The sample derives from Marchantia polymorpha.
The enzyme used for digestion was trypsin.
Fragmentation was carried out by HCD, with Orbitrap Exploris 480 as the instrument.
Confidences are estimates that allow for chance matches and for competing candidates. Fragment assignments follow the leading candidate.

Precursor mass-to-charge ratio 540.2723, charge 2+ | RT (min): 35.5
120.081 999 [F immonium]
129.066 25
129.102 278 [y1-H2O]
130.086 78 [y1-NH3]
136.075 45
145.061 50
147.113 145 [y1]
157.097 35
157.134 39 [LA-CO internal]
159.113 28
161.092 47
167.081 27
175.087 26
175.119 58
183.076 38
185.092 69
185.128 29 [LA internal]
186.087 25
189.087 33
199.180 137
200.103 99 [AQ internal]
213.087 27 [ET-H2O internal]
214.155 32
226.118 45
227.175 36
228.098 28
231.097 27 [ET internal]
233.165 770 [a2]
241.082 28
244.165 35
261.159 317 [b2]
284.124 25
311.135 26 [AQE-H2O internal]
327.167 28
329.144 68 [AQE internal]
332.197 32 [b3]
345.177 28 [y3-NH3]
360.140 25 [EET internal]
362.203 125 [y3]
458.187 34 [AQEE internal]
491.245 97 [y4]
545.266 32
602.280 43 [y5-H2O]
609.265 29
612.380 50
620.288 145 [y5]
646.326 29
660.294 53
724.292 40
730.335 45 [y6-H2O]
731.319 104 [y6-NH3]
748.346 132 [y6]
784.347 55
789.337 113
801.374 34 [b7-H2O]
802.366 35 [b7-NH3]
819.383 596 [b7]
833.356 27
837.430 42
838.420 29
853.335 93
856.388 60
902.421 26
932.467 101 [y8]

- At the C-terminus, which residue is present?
  Lysine [K].

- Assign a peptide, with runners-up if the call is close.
  FLAQEETNK
How sure: very strong

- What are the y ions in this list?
  y1, y3, y4, y5, y6 and y8.